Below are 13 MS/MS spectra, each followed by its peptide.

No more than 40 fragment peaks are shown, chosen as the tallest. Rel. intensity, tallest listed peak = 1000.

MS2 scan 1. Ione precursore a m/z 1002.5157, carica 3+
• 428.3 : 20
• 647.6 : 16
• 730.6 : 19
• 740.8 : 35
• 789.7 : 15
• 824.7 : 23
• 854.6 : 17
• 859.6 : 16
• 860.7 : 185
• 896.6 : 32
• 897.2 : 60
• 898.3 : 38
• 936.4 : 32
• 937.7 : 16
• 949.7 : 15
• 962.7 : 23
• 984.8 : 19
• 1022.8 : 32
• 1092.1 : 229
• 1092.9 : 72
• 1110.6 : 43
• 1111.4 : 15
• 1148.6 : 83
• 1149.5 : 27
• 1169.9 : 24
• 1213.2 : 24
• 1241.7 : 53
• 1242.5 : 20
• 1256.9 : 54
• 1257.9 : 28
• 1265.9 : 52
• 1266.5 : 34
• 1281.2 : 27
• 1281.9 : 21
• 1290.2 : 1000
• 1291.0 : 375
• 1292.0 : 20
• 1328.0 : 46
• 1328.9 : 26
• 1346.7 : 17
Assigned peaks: 824.7: b8 | 962.7: y8 | 428.3: b4 | 647.6: y5
Assignment: LSNLPGELPTLNDWENHLTTIFPEVR [90%]

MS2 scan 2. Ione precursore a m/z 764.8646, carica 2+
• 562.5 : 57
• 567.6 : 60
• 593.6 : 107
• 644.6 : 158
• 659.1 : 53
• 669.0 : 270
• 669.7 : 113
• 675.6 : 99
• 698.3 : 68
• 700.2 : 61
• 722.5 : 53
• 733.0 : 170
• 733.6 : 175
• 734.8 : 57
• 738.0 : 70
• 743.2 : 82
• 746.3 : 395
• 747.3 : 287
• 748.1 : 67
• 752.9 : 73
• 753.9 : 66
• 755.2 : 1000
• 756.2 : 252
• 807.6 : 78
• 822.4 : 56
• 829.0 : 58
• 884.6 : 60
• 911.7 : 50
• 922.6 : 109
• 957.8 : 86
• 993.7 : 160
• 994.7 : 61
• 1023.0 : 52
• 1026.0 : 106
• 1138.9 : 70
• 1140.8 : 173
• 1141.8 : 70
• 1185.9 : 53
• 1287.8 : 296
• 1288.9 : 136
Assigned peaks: 1287.8: y11 | 1140.8: y10 | 993.7: y9 | 644.6: y11^2+ | 1288.9: y11 isotope | 922.6: y8 | 807.6: y7 | 1141.8: y10 isotope | 994.7: y9 isotope | 722.5: b6
Assignment: IQFFADFDGGFHK [90%]

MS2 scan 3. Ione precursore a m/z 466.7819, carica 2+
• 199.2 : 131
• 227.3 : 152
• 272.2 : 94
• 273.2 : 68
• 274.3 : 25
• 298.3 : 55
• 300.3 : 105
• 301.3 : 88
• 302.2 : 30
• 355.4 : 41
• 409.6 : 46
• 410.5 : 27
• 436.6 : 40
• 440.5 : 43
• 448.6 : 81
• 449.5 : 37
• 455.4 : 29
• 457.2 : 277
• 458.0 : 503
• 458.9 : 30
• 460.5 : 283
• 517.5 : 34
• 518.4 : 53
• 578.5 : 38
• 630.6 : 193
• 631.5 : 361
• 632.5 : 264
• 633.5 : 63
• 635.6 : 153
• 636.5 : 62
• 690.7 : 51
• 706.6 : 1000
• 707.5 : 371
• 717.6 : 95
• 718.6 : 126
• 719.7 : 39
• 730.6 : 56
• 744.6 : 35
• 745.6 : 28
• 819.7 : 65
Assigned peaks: 706.6: y7 | 458.0: precursor-18^2+ | 707.5: y7 isotope | 635.6: y6 | 227.3: b2 | 199.2: a2 | 819.7: y8 | 636.5: y6 isotope | 298.3: b3 | 440.5: a5 | 355.4: b4 | 578.5: y5
Assignment: ILAGLGFNK [95%]

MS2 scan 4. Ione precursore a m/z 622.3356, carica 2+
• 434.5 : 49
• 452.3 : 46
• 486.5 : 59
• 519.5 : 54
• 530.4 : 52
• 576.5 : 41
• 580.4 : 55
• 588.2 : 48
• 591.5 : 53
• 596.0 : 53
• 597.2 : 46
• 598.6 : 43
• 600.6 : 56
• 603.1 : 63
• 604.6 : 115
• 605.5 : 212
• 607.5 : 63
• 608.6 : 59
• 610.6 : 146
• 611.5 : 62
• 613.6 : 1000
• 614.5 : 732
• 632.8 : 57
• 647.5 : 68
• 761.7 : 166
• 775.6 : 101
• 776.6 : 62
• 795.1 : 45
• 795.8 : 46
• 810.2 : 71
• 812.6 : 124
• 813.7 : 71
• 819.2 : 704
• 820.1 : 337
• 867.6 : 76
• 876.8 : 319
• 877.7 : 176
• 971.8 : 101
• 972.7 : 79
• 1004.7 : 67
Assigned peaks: 613.6: precursor-18^2+ | 775.6: y9 | 971.8: y11 | 972.7: y11 isotope | 647.5: y7 | 776.6: y9 isotope | 486.5: y11^2+ | 580.4: b7-17 | 434.5: y4 | 452.3: b5-17 | 576.5: y6
Assignment: QGSPVGAAAATSKV [90%]

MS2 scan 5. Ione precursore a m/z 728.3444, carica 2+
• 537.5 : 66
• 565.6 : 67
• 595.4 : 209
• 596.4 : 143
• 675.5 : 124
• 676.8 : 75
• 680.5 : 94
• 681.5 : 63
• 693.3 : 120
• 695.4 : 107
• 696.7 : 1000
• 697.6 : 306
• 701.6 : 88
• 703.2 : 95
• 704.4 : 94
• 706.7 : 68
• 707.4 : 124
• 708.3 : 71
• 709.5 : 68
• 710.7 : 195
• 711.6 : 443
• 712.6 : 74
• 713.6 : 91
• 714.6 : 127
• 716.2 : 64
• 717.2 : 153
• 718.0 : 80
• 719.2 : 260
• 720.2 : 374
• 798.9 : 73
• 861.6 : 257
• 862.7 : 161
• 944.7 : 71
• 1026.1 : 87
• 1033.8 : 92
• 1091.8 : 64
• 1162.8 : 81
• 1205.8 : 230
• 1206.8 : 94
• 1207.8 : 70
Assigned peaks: 861.6: y7 | 1205.8: y10 | 595.4: b5 | 862.7: y7 isotope | 675.5: b6-17 | 1206.8: y10 isotope | 1033.8: b9 | 1162.8: b10 | 537.5: y9-18^2+ | 1091.8: y9
Assignment: HINDDPELVEM[Oxidation]K [90%]

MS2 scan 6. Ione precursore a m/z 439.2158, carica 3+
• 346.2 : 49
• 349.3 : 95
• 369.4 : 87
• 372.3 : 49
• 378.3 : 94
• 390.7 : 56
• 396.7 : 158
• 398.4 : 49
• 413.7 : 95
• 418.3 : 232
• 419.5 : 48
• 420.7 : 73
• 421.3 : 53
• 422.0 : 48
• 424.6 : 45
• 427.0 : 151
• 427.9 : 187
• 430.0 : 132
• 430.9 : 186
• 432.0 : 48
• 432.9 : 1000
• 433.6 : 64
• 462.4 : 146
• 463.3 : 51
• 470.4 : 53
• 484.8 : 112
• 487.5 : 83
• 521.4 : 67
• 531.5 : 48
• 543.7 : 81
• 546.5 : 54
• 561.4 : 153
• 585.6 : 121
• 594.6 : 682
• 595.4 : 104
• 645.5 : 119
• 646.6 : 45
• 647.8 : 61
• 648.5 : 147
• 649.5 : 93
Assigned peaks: 594.6: y11^2+ | 427.9: b9^2+ | 561.4: y5 | 462.4: y4 | 585.6: b12^2+ or y11-18^2+ | 349.3: y3 | 378.3: b8^2+ | 521.4: b6 | 463.3: y4 isotope | 398.4: y7^2+
Assignment: GAPHSASM[Oxidation]VLSDK [99%]

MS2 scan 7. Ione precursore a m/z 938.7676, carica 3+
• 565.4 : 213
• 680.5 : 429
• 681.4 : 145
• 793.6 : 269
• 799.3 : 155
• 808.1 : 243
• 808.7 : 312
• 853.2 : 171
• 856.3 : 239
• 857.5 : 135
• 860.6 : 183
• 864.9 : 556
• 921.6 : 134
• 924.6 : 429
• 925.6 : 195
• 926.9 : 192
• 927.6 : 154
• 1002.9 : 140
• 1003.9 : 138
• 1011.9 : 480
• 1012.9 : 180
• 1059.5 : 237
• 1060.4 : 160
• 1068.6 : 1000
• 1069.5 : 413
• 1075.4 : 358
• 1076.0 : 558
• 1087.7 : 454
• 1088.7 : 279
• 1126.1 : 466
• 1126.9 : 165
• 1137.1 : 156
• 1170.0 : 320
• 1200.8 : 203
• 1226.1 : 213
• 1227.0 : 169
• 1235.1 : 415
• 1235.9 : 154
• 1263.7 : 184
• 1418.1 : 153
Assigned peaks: 864.9: b16^2+ | 1011.9: b18^2+ | 1087.7: y9 | 924.6: y8 | 680.5: y6 | 1088.7: y9 isotope | 793.6: y7 | 808.1: b15^2+ | 565.4: y5 | 1200.8: y10 | 925.6: y8 isotope | 681.4: y6 isotope | 1002.9: b18-18^2+
Assignment: HPVAPSNSLSYAENFLYMLDSMGDR [90%]

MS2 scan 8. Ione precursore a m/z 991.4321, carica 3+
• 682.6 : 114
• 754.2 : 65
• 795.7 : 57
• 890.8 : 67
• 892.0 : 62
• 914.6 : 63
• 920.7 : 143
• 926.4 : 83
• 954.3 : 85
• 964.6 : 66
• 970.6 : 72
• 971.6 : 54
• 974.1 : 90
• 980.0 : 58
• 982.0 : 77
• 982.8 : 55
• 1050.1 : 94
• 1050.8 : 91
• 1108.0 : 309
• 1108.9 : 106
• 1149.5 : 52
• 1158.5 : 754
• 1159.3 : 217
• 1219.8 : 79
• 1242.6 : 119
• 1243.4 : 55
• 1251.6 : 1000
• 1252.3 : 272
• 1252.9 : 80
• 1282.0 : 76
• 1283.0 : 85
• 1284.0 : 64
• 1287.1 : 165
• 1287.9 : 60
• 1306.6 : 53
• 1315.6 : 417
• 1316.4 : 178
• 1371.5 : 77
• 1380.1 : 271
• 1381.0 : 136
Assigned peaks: 682.6: y6 | 1050.1: y18^2+ | 1283.0: y11 | 926.4: y16^2+ | 1252.9: a12 | 982.0: y8 | 890.8: y15^2+ | 754.2: y13^2+ | 1284.0: y11 isotope | 795.7: y7 | 982.8: y8 isotope
Assignment: LTEGAWTDTM[Oxidation]ASWSHDGEWIAFSSDR [90%]

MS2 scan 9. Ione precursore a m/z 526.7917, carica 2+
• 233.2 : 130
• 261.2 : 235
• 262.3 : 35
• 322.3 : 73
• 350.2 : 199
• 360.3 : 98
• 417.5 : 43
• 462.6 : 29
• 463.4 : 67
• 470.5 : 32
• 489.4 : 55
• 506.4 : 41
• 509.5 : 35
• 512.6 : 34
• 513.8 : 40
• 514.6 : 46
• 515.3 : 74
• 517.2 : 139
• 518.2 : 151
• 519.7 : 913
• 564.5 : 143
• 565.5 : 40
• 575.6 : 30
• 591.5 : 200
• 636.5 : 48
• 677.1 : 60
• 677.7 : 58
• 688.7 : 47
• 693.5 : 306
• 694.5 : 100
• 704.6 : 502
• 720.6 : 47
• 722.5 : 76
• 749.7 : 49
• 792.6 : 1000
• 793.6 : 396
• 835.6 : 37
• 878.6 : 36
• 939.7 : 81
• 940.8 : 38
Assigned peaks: 792.6: y6 | 793.6: y6 isotope | 693.5: y5 | 261.2: b2 | 518.2: precursor-18^2+ | 564.5: y4 | 233.2: a2 | 694.5: y5 isotope | 360.3: b3 | 939.7: y7 | 489.4: b4 | 749.7: b6 | 636.5: b5 | 417.5: y3 | 565.5: y4 isotope | 940.8: y7 isotope | 878.6: b7 | 470.5: y7^2+
Assignment: IFVEFLER [99%]

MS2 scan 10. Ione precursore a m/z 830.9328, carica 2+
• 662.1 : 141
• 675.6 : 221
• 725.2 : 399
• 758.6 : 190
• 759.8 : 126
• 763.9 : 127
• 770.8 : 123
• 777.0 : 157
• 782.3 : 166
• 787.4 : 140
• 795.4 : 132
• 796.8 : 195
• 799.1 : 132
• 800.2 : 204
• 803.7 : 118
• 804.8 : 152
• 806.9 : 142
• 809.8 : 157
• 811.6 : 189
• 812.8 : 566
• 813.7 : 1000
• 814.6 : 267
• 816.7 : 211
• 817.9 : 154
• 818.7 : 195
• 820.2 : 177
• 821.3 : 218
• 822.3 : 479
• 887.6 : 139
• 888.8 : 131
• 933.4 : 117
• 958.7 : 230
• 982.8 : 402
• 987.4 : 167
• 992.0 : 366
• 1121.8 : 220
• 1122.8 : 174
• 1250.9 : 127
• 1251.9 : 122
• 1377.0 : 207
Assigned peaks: 822.3: precursor-18^2+ | 725.2: y13^2+ | 958.7: y9 | 675.6: a6 or y12^2+ | 1121.8: y10 | 758.6: y7 | 1122.8: y10 isotope | 887.6: y8 | 1250.9: y11 | 1251.9: y11 isotope
Assignment: LVVVEYAESHSVNSK [99%]

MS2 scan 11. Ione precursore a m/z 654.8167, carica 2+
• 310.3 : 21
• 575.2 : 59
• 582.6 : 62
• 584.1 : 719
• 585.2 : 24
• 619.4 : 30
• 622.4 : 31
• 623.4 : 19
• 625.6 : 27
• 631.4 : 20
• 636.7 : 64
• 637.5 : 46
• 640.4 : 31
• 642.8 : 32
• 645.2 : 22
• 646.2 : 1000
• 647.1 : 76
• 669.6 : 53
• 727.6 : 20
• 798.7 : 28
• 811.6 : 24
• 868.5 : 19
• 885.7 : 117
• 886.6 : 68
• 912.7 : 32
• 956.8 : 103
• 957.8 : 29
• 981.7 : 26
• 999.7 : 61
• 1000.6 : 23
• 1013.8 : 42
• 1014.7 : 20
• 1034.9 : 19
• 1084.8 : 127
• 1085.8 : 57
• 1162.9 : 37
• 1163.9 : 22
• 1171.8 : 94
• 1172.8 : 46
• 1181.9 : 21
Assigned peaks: 646.2: precursor-18^2+ | 1084.8: y10 | 1171.8: y11 | 886.6: b9 | 999.7: b10 | 1085.8: y10 isotope | 1172.8: y11 isotope | 1013.8: y9 | 1162.9: b11 | 912.7: y8 | 625.6: y5 | 981.7: b10-18 | 811.6: y7 | 1000.6: b10 isotope | 1163.9: b11 isotope | 310.3: y2 | 1014.7: y9 isotope | 868.5: b9-18
Assignment: HSATTGEMAIYK [99%]

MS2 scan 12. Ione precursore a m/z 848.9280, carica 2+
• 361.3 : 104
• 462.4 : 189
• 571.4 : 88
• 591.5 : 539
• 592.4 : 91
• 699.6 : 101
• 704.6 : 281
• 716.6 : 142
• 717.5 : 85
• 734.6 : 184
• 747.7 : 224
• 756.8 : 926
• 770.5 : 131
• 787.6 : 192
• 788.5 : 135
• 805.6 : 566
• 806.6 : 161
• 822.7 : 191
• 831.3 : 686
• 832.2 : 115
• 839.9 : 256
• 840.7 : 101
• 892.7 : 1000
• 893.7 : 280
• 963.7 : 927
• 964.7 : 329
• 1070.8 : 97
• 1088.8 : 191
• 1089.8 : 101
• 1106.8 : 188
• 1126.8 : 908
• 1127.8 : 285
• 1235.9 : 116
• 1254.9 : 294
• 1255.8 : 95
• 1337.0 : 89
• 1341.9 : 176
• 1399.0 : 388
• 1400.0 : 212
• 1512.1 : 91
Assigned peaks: 892.7: y8 | 963.7: y9 | 756.8: y14^2+ | 1126.8: y10 | 805.6: y7 or b8 | 591.5: y5 | 1399.0: y13 | 964.7: y9 isotope | 1254.9: y11 | 1127.8: y10 isotope | 704.6: y6 | 893.7: y8 isotope | 747.7: y14-18^2+ | 1400.0: y13 isotope | 787.6: b8-18 or y7-18 | 1088.8: b11-18 | 462.4: y4 | 1106.8: b11 | 734.6: b7 | 1341.9: y12 | 716.6: b7-18 | 1235.9: b12 | 361.3: y3 | 1089.8: b11-18 isotope | 1255.8: y11 isotope | 592.4: y5 isotope | 1512.1: y14 | 1337.0: b13 | 571.4: b6
Assignment: GQLGSQYASTIETSVR [99%]

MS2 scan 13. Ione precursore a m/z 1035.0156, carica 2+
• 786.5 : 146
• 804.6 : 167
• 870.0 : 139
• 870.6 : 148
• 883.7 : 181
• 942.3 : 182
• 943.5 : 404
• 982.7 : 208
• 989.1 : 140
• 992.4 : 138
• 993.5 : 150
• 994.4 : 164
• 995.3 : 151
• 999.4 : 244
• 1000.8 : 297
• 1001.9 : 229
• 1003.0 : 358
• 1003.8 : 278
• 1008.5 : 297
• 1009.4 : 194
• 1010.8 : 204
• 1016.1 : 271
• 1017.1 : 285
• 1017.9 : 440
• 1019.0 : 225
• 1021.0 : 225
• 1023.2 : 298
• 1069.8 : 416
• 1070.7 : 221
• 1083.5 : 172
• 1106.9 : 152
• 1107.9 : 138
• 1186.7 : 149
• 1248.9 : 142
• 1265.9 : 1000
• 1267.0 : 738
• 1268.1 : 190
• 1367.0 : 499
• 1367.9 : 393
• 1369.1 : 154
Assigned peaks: 1265.9: y10 | 1267.0: y10 isotope | 1367.0: y11 | 1069.8: y8 | 1367.9: y11 isotope | 1000.8: b10 | 1001.9: b10 isotope | 1070.7: y8 isotope | 982.7: b10-18 | 883.7: y7 | 804.6: b8 | 1186.7: b11 | 786.5: b8-18
Assignment: AISM[Oxidation]GQVTPVWYNM[Oxidation]LAQK [90%]

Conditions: organism=Selaginella moellendorffii. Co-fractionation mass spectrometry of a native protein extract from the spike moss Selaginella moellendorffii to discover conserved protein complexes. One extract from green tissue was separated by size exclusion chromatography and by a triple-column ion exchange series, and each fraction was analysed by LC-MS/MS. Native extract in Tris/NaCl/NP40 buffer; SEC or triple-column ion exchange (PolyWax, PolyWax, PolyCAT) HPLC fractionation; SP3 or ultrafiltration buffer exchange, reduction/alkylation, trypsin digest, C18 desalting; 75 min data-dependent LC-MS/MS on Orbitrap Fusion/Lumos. Proteins were subjected to digestion with trypsin. Mass spectrometer: Orbitrap Fusion Lumos. Fragments were measured at unit resolution, so match them within 0.5 m/z.